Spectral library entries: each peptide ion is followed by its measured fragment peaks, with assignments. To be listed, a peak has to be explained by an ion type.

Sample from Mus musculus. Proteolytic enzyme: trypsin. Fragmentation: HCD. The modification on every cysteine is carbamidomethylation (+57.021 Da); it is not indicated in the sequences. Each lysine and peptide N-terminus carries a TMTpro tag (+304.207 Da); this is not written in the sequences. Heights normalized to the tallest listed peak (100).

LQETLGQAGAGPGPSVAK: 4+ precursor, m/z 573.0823
155.082	8	int GP
157.097	4	int PS-CO
167.082	7	int PS-H2O
171.113	4	int LG
185.092	6	int PS
186.088	10	int GQ
212.103	6	int GPG
257.125	5	int GQA
299.172	5	int LGQ
305.214	4	whole tag
339.167	3	int PGPS
403.260	11	y5²⁺
418.299	18	b1
451.321	59	y1
471.292	4	y7-H2O²⁺
480.297	22	y7²⁺
499.803	4	y8-H2O²⁺
508.808	17	y8²⁺
522.358	100	y2
546.358	21	b2
563.832	4	y10-H2O²⁺
564.331	5	y10-H2O²⁺ M+1
608.356	4	y11²⁺
621.427	18	y3
675.401	30	b3
691.890	3	y13-H2O²⁺
708.459	13	y4
758.438	36	b4-H2O
776.449	55	b4
805.512	15	y5
862.535	9	y6
871.522	6	b5-H2O
889.533	19	b5
946.555	15	b6
959.586	6	y7
1016.607	4	y8
1074.614	6	b7
1145.652	4	b8
1273.712	6	b10
1330.733	6	b11
Chance of being right: 99%

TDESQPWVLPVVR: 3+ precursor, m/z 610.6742
158.092	2	y1-NH3
159.092	11	immonium W
169.134	5	int PV-CO
175.119	19	y1
197.128	5	int PV
198.087	6	int SQ-H2O
216.098	7	int SQ
235.658	2	y4²⁺
245.077	3	int DE
256.145	37	int PW-CO
257.160	3	y2-NH3
274.187	2	y2
284.140	42	int PW
296.197	3	int PVV
305.214	4	whole tag
383.208	16	int PWV
406.262	13	b1
453.283	11	y4-NH3
470.309	50	y4
483.301	18	y8²⁺
496.292	6	int PWVL
521.289	46	b2
566.365	3	y5-NH3
583.393	54	y5
622.337	5	a3
650.332	57	b3
682.461	80	y6
709.369	7	a4
719.353	26	b4-H2O
737.364	32	b4
837.427	18	a5
847.411	15	b5-H2O
865.423	80	b5
868.540	39	y7
965.593	100	y8
1131.527	3	b7-NH3
Chance of being right: 99%

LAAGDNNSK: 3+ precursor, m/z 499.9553
173.056	6	int GD
229.093	4	int NN
230.077	5	int DN
244.093	7	int AGD
260.674	5	y2-H2O²⁺
287.099	4	int GDN
305.214	21	whole tag
390.303	7	a1
418.299	38	b1
451.320	79	y1
489.336	100	b2
520.342	7	y2-H2O
532.377	4	a3
538.352	64	y2
560.373	63	b3
617.394	34	b4
635.368	20	y3-NH3
652.395	14	y3
732.424	51	b5
749.410	6	y4-NH3
846.465	28	b6
Chance of being right: 99%